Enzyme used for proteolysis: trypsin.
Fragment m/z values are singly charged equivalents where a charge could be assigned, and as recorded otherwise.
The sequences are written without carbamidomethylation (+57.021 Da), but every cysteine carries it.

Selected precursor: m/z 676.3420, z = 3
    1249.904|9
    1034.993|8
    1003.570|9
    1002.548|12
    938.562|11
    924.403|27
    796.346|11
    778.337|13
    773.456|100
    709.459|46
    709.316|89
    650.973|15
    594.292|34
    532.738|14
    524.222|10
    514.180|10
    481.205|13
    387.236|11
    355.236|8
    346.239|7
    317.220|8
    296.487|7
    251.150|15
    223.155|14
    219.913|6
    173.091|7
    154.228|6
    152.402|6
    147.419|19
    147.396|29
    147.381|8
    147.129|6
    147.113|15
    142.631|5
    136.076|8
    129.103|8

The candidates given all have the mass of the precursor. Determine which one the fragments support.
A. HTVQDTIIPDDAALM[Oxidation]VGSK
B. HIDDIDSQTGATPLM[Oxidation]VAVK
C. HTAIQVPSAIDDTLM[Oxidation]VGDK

B. Matched b and y ion counts: 1 for A, 11 for B and 1 for C.

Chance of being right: 99%
Marked peaks: y1-H2O at 129.103, y1 at 147.113, internal AT at 173.091, a2 at 223.155, b2 at 251.150, y3 at 317.220, y7-CH4SO^2 at 355.236, y7^2 at 387.236, b4 at 481.205, b10-H2O^2 at 532.738, b5 at 594.292, b6 at 709.316, y7-CH4SO at 709.459, y7 at 773.456, b7-H2O at 778.337, b7 at 796.346, b8 at 924.403, y10 at 1002.548